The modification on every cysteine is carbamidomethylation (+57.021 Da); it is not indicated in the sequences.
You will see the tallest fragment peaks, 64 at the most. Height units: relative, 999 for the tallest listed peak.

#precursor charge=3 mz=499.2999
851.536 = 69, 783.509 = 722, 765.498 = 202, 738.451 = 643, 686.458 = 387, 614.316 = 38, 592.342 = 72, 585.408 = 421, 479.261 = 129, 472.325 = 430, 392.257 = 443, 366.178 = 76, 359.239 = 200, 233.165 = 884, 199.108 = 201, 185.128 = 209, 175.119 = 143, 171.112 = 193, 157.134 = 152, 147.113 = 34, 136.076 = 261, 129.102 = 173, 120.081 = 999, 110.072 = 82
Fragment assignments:
- y1 +R, 175.12
- y3 +LA, 359.24
- y4 +I, 472.33
- y5 +I, 585.41
- y6 +T, 686.46
- y7 +P, 783.51
- y7(2+), 392.26
- b2 +LA, 185.13
- b7, 614.32
- y7-H2O, 765.50
- a2, 157.13
- internal PT-CO, 171.11
- internal PT, 199.11
Top hit: LAADVSGVPTIILAR (0.99)
Modified residues: none; Elemental formula: C67H118N18O20; Calculated mass: 1494.8770 Da; Mass error: +0.6 ppm; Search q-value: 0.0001; Taxon: Pseudomonas putida; Precursor neutral mass: 1494.878 Da; Order not shown by the fragments: L1-A2, A3-G7, L13-A14

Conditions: The analysed material came from Pseudomonas putida KT2440. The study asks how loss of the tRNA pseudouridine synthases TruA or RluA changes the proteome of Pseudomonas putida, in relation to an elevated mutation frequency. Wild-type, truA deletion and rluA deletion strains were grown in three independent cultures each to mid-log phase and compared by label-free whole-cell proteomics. Conditions of this sample: strain: PaW85 (KT2440 isogenic); material: whole cells; genotype: rluA deletion; medium: M9 glucose + casamino acids; time: mid-log phase. Protease for the digest: trypsin. Recorded on LTQ Orbitrap XL.